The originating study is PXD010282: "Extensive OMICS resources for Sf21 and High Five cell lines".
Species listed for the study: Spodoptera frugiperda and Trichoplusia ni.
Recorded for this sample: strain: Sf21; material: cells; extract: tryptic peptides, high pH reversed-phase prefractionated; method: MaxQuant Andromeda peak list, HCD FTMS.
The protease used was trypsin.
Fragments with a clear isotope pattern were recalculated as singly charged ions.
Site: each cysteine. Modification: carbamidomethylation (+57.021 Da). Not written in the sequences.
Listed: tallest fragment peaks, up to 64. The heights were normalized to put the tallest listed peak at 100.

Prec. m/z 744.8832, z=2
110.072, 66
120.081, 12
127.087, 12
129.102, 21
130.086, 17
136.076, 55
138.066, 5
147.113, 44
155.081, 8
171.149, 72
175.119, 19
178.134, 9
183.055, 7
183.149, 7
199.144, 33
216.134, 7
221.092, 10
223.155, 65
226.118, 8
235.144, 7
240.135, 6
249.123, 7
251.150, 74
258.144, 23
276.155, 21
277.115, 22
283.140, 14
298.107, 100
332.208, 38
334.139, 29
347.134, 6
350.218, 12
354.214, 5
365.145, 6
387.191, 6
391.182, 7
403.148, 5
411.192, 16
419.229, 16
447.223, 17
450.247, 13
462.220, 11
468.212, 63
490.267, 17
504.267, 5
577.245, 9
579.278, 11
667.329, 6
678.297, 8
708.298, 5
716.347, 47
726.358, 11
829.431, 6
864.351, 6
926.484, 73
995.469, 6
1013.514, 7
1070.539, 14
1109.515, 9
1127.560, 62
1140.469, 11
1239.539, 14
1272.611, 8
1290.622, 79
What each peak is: 175.119 [y1], 450.247 [y3], 716.347 [y5], 829.431 [y6], 926.484 [y7], 1013.514 [y8], 1070.539 [y9], 1127.560 [y10], 1290.622 [y11], 199.144 [b2], 419.229 [b4], 1272.611 [y11-H2O], 171.149 [a2], 221.092 [int YG], 223.155 [int IH-CO], 251.150 [int IH], 365.145 [int YGGS], 110.072 [H immonium], 120.081 [F immonium], 136.076 [Y immonium]
ID: VVYGGSPIHEQFR [99%]
Modified residues: none; Chemical formula: C68H101N19O19; Calculated monoisotopic mass: 1487.7521 Da; Precursor error: -0.2 ppm; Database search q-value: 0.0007; Cleavage: one end was not made by the enzyme; Stretches of unproven order: H9-E10, Q11-F12